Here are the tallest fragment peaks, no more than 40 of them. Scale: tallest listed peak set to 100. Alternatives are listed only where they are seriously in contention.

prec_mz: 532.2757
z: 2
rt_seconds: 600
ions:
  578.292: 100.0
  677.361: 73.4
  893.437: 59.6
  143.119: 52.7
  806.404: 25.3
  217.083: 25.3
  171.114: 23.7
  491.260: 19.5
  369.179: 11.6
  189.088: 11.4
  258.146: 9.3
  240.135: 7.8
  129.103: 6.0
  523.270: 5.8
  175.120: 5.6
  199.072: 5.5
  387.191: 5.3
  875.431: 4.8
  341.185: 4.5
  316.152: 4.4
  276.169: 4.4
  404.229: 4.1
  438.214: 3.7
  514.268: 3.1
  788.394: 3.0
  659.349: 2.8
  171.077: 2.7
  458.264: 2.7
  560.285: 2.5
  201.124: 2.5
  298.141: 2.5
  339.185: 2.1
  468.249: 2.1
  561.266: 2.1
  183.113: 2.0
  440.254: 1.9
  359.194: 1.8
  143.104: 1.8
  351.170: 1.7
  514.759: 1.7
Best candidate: GLSEVSSQTR [high]
Mods: none
Formula: C42H74N14O18
Monoisotopic mass: 1062.5306 Da
Bond coverage: 8 of 9
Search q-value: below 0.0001
Neutral mass: 1062.537 Da
Order not fixed by the main ion series: G1-L2
Fragment matches: {"578.292": "y(5)", "677.361": "y(6)", "893.437": "y(8)", "143.119": "a(2)", "806.404": "y(7)", "217.083": "int SE", "171.114": "b(2)", "491.260": "y(4)", "369.179": "b(4)-H2O", "189.088": "int SE-CO", "258.146": "b(3)", "240.135": "b(3)-H2O", "523.270": "p-H2O(2+)", "175.120": "y(1)", "199.072": "int SE-H2O", "387.191": "b(4)", "875.431": "y(8)-H2O", "316.152": "int SEV", "276.169": "y(2)", "404.229": "y(3)", "438.214": "y(8)-H2O(2+)", "659.349": "y(6)-H2O", "560.285": "y(5)-H2O", "201.124": "int LS", "298.141": "int SEV-H2O", "339.185": "y(6)(2+)", "468.249": "b(5)-H2O", "561.266": "y(5)-NH3", "183.113": "int LS-H2O", "359.194": "a(4)"}

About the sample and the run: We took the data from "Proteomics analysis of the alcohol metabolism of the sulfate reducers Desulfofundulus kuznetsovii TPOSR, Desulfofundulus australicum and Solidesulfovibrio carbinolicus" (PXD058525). Recorded for this sample: material: cells; genotype: wild type; treatment: electron donor: ethanol; dose: 20 mM; medium: sulfate basal medium with cobalt and vitamin B12; time: mid-exponential phase. The peptides result from digestion with trypsin. The peptide ions were fragmented by HCD; the mass spectrometer was Orbitrap Exploris 480.